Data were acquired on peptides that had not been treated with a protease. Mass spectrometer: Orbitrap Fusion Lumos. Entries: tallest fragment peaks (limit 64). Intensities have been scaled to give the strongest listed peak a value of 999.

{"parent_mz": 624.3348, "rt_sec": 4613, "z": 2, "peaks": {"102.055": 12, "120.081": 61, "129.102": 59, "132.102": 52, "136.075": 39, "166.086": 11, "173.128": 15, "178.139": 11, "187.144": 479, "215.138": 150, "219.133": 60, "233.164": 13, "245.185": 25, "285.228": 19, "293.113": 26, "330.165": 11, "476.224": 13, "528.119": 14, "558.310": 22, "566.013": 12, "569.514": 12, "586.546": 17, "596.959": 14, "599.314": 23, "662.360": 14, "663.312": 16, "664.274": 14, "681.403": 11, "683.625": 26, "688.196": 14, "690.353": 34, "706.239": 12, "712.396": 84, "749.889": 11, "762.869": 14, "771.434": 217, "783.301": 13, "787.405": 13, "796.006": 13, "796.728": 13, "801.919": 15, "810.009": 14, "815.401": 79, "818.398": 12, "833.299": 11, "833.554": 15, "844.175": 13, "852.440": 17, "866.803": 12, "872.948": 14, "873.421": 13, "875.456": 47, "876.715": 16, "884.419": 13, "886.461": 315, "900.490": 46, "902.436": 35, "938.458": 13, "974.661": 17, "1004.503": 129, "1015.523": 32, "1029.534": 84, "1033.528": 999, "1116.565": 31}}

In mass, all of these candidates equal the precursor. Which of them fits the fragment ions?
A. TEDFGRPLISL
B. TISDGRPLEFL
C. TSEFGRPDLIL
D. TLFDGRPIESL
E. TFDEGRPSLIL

D = TLFDGRPIESL.

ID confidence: 0.99
Identified fragments:
1033.528: y(9)
187.144: a(2)
886.461: y(8)
771.434: y(7)
215.138: b(2)
1029.534: b(9)
120.081: imm. F
219.133: y(2)
132.102: y(1)
900.490: b(8)
690.353: b(6)
1015.523: y(9)-18
1116.565: b(10)
558.310: y(5)
662.360: a(6)
476.224: internal-FDGR
787.405: b(7)
102.055: imm. E
330.165: y(3)-18